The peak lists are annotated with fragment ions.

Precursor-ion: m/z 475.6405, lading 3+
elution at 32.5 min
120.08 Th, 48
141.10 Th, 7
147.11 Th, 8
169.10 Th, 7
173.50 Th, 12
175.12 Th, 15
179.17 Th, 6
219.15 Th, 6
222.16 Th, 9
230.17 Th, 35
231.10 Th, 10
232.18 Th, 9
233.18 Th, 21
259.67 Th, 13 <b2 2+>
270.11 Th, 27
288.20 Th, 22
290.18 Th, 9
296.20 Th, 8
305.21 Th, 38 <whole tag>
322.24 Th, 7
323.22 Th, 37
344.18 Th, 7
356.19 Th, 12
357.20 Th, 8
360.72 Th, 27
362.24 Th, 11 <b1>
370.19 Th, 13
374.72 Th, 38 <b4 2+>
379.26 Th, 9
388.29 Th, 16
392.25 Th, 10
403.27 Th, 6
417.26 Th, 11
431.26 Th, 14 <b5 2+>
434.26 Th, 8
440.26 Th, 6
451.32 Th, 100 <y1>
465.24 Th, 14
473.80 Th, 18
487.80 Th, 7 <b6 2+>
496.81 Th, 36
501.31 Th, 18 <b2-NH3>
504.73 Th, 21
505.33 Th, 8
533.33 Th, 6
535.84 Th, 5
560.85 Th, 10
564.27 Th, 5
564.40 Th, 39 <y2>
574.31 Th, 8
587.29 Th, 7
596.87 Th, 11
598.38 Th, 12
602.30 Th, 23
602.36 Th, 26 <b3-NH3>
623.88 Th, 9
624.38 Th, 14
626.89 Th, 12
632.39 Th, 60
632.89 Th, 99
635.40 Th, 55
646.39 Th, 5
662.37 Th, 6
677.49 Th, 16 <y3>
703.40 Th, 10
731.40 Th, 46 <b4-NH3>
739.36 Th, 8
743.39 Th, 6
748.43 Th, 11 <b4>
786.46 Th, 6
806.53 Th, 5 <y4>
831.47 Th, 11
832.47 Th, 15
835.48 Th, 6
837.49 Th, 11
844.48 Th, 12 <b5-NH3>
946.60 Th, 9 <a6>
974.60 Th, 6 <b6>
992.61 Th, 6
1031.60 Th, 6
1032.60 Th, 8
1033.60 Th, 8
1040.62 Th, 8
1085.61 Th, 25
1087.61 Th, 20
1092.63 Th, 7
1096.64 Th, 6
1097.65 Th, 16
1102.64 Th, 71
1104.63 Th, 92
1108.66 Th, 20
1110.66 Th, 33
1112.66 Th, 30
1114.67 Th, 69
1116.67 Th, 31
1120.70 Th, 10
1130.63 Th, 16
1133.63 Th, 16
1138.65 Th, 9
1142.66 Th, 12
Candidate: [TMTpro]-GRTELLK[TMTpro]
Probability: 0.60
Alternatives: [TMTpro]-GRTEILK[TMTpro] - 0.40
The I/L forms fit the peaks equally well.
Measured neutral mass: 1423.900 Da

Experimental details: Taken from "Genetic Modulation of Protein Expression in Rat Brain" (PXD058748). The biological material was derived from Rattus norvegicus. Conditions of this sample: material: whole brain. Cleaved with trypsin. Recorded with HCD fragmentation (instrument: Orbitrap Fusion).